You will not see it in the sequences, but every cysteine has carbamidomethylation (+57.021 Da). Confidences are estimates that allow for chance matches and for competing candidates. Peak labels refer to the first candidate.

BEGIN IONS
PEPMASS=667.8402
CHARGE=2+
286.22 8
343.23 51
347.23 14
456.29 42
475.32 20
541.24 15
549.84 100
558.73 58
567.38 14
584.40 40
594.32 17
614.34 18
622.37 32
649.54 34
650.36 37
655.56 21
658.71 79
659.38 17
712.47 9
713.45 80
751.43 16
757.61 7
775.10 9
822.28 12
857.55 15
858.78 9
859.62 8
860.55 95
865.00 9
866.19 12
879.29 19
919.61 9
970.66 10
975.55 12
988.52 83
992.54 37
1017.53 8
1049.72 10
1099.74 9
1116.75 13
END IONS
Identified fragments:
286.22 → y2+
343.23 → y3+
347.23 → b3+
456.29 → y4+
475.32 → b4+
558.73 → y9++
567.38 → y5-NH3+
584.40 → y5+
594.32 → y10++ or a5+
622.37 → b5+
658.71 → precursor-H2O++
713.45 → y6+
751.43 → b6+
860.55 → y7+
975.55 → b8-NH3+
988.52 → y8+
992.54 → b8+
1116.75 → y9+
Candidates:
1. FAQQFEQLGTR(+10) | secure
Modifications: a heavy SILAC label on R11; Chemical formula: C53[13C]6H89N13[15N]4O18; Calculated monoisotopic mass: 1333.6654 Da; Precursor mass error: +0.3 ppm; Bond coverage: 8 of 10

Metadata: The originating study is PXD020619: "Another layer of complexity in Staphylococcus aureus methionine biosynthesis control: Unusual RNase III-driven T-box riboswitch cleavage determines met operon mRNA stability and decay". Organism of origin: Staphylococcus aureus subsp. aureus str. Newman. Recorded for this sample: strain: Newman; material: cells; medium: chemically defined medium without methionine; treatment: methionine addition after methionine deprivation; dose: 10 mM methionine. Protease for the digest: trypsin. Fragment tolerance: 0.5 m/z.